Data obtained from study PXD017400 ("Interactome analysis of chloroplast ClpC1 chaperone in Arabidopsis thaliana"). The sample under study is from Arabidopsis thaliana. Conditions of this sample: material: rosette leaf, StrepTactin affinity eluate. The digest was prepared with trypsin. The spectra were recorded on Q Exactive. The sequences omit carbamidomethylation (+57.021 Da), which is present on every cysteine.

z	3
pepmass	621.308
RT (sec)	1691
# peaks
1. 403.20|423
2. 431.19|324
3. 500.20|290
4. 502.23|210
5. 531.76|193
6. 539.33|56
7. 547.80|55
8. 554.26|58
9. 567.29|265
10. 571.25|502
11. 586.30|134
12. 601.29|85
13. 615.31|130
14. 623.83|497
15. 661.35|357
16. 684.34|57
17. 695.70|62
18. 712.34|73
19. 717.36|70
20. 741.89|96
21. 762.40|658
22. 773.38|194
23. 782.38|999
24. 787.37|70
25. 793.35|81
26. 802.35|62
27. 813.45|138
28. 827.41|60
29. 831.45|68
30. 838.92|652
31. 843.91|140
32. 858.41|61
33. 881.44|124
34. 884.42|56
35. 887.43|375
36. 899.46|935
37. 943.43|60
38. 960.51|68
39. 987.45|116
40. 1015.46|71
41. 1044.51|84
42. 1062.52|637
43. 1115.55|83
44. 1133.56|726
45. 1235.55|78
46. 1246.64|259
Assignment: ANLN(-17.03)GYLAYHTGQSLEK 70%
Neutral mass: 1860.902 Da
Marked peaks: y6 at 661.35, y7 at 762.40, y8 at 899.46, y9 at 1062.52, y9 2+ at 531.76, y10 at 1133.56, y10 2+ at 567.29, y11 at 1246.64, y11 2+ at 623.83, y14 2+ at 782.38, y15 2+ at 838.92, b11 2+ at 601.29, b16 2+ at 858.41, y8-H2O at 881.44, y9-H2O at 1044.51, y10-H2O at 1115.55, y14-H2O 2+ at 773.38, y16-NH3 2+ at 887.43, b7-NH3 at 712.34, p-H2O 3+ at 615.31